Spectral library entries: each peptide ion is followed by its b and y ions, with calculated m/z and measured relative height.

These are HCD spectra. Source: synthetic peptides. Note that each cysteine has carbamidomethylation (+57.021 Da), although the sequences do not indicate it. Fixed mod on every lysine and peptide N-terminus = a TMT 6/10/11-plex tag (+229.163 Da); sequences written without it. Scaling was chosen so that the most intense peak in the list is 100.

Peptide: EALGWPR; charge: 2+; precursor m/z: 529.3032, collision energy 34
  175.12=35 [y1]
  272.17=26 [y2]
  359.21=27 [b1]
  430.25=23 [b2]
  458.25=5 [y3]
  515.27=14 [y4]
  543.33=26 [b3]
  600.36=100 [b4]
  628.36=10 [y5]
  699.39=38 [y6]
  786.43=78 [b5]
  883.49=7 [b6]

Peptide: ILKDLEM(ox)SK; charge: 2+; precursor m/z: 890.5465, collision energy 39
  343.25=74 [b1]
  376.28=73 [y1]
  456.34=41 [b2]
  463.31=40 [y2]
  464.82=27 [b4 2+]
  521.36=5 [b5 2+]
  585.88=13 [b6 2+]
  610.34=9 [y3]
  659.40=4 [b7 2+]
  719.42=5 [y8 2+]
  739.39=5 [y4]
  813.60=29 [b3]
  852.47=12 [y5]
  928.62=100 [b4]
  967.50=5 [y6]
  1041.71=16 [b5]
  1170.75=36 [b6]

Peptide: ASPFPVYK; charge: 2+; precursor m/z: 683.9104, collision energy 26
  301.21=45 [b1]
  368.23=5 [y4 2+]
  376.28=23 [y1]
  388.24=100 [b2]
  533.81=18 [y7 2+]
  539.34=23 [y2]
  632.36=52 [b4]
  735.46=68 [y4]
  828.48=16 [b6]
  882.53=3 [y5]
  979.58=83 [y6]
  991.55=11 [b7]
  1066.61=44 [y7]

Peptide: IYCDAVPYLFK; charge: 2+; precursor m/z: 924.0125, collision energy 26
  343.25=28 [b1]
  376.28=17 [y1]
  448.78=1 [y5 2+]
  506.32=12 [b2]
  523.34=16 [y2]
  636.43=8 [y3]
  666.35=6 [b3]
  781.38=38 [b4]
  799.49=2 [y4]
  852.41=21 [b5]
  896.54=100 [y5]
  951.48=89 [b6]
  995.61=8 [y6]
  1066.65=29 [y7]
  1181.68=5 [y8]
  1211.60=5 [b8]
  1324.68=8 [b9]
  1341.71=9 [y9]
  1471.75=6 [b10]
  1504.77=19 [y10]

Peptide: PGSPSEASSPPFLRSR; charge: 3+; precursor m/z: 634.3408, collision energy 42
  175.12=72 [y1]
  262.15=18 [y2]
  384.24=20 [b2]
  388.23=37 [y6 2+]
  418.25=4 [y3]
  436.76=49 [y7 2+]
  471.28=100 [b3]
  480.27=12 [y8 2+]
  523.79=3 [y9 2+]
  559.31=19 [y10 2+]
  623.83=3 [y11 2+]
  655.36=42 [b5]
  678.40=7 [y5]
  715.87=14 [y13 2+]
  775.46=26 [y6]
  784.40=59 [b6]
  820.44=9 [b14 2+]
  863.95=7 [b15 2+]
  872.51=37 [y7]
  959.54=7 [y8]
  1046.57=7 [y9]

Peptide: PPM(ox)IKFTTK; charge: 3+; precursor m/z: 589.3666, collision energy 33
  327.22=16 [b1]
  376.28=82 [y1]
  477.32=58 [y2]
  521.33=34 [b5 2+]
  541.85=72 [y5 2+]
  578.37=68 [y3]
  594.86=30 [b6 2+]
  598.39=54 [y6 2+]
  645.39=26 [b7 2+]
  684.40=12 [b4]
  695.91=22 [b8 2+]
  720.44=100 [y8 2+]
  725.44=80 [y4]

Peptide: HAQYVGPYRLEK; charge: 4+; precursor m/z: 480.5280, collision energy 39
  184.12=8 [b1 2+]
  219.64=4 [b2 2+]
  283.67=39 [b3 2+]
  345.54=3 [y6 3+]
  365.20=5 [b4 2+]
  367.23=46 [b1]
  376.28=12 [y1]
  387.76=2 [y4 2+]
  438.27=38 [b2]
  469.29=9 [y5 2+]
  505.32=9 [y2]
  517.81=19 [y6 2+]
  546.32=100 [y7 2+]
  566.32=39 [b3]
  595.86=45 [y8 2+]
  618.40=11 [y3]
  677.39=23 [y9 2+]
  729.39=8 [b4]
  741.42=2 [y10 2+]

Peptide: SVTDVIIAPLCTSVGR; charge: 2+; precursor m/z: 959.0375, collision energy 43
  175.12=15 [y1]
  232.14=4 [y2]
  317.20=44 [b1]
  331.21=4 [y3]
  416.27=18 [b2]
  418.24=6 [y4]
  517.32=9 [b3]
  519.29=5 [y5]
  632.35=100 [b4]
  679.32=4 [y6]
  731.41=45 [b5]
  792.40=2 [y7]
  844.50=35 [b6]
  889.46=14 [y8]
  957.58=14 [b7]
  960.49=15 [y9]
  1028.62=9 [b8]
  1073.58=11 [y10]
  1186.66=11 [y11]
  1285.73=17 [y12]
  1400.76=5 [y13]
  1501.80=5 [y14]
  1600.87=2 [y15]

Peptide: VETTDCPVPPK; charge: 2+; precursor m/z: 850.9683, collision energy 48
  329.24=99 [b1]
  376.28=99 [y1]
  458.28=100 [b2]
  473.33=86 [y2]
  559.33=38 [b3]
  570.38=17 [y3]
  660.38=19 [b4]
  775.40=76 [b5]
  935.43=7 [b6]

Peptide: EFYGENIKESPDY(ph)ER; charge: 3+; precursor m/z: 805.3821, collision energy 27
  175.12=35 [y1]
  304.16=4 [y2]
  359.21=17 [b1]
  506.28=11 [b2]
  547.19=50 [y3]
  666.81=18 [y8 2+]
  669.34=10 [b3]
  720.40=42 [b8 2+]
  723.35=12 [y9 2+]
  726.37=2 [b4]
  759.27=23 [y5]
  780.37=33 [y10 2+]
  784.92=100 [b9 2+]
  828.44=48 [b10 2+]
  846.30=40 [y6]
  855.41=14 [b5]
  873.40=11 [y12 2+]
  934.48=55 [b12 2+]
  954.93=7 [y13 2+]
  969.45=7 [b6]
  975.35=5 [y7]
  1028.47=15 [y14 2+]
  1055.99=6 [b13 2+]
  1082.54=4 [b7]
  1120.51=29 [b14 2+]
  1332.60=2 [y8]

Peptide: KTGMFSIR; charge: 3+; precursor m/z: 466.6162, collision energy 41
  175.12=100 [y1]
  288.20=9 [y2]
  344.74=5 [b2 2+]
  373.25=30 [b3 2+]
  375.24=7 [y3]
  438.77=56 [b4 2+]
  512.31=34 [b5 2+]
  522.30=9 [y4]
  555.82=30 [b6 2+]
  710.37=11 [y6]
  811.41=19 [y7]